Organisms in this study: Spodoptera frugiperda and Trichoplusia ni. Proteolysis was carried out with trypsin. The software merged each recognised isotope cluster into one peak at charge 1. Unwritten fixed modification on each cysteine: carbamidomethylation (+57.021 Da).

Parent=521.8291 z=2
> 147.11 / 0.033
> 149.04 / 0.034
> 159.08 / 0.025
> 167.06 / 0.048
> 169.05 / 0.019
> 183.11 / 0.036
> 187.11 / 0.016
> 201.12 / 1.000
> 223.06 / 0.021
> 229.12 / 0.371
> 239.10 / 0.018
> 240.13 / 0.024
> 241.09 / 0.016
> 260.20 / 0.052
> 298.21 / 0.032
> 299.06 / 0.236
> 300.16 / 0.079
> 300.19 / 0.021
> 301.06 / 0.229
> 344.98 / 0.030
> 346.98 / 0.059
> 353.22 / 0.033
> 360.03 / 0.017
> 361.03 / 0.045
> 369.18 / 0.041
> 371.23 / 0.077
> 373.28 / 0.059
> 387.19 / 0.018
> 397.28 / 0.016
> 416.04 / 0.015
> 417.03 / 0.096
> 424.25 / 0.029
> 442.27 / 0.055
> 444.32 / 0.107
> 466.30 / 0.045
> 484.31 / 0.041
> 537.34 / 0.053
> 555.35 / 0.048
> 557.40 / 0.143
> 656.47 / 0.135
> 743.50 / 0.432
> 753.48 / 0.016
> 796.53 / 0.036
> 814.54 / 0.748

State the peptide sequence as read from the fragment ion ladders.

The precursor has m/z 521.8291 and charge 2+, which gives a neutral mass of 1041.644 Da.

y ions read from the C-terminal end; the starting point is water plus a proton (19.018):
y1 147.11: +128.09 = K
y2 260.20: +113.09 = L/I
y3 373.28: +113.08 = L/I
y4 444.32: +71.04 = A
y5 557.40: +113.08 = L/I
y6 656.47: +99.07 = V
y7 743.50: +87.03 = S
y8 814.54: +71.04 = A
From the last y ion up to MH+: 228.11 = a gap consistent with D + L/I, or E + V, or M + P

b ions: N-terminus first, starting mass one proton (1.007):
b2 229.12: +228.11 = a gap consistent with D + L/I, or E + V, or M + P
b3 300.16: +71.04 = A
b4 387.19: +87.03 = S

So far the sequence reads <228.11>ASVLALLK, with masses in place of the unread parts. I and L are not distinguished.

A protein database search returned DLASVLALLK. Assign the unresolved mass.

DL accounts for the 228.11 gap (calc. 228.111).
The whole peptide comes to 1041.643 Da, against 1041.644 measured.

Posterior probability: 0.99
Peak labels: 147.11 [y1+], 159.08 [int(AS)], 187.11 [int(SV)], 201.12 [a2+], 229.12 [b2+], 260.20 [y2+], 298.21 [int(LAL)], 300.16 [b3+], 300.19 [int(SVL)], 369.18 [b4-H2O+], 371.23 [int(LASV)], 373.28 [y3+], 387.19 [b4+], 397.28 [int(VLAL)], 444.32 [y4+], 557.40 [y5+], 656.47 [y6+], 743.50 [y7+], 796.53 [y8-H2O+], 814.54 [y8+]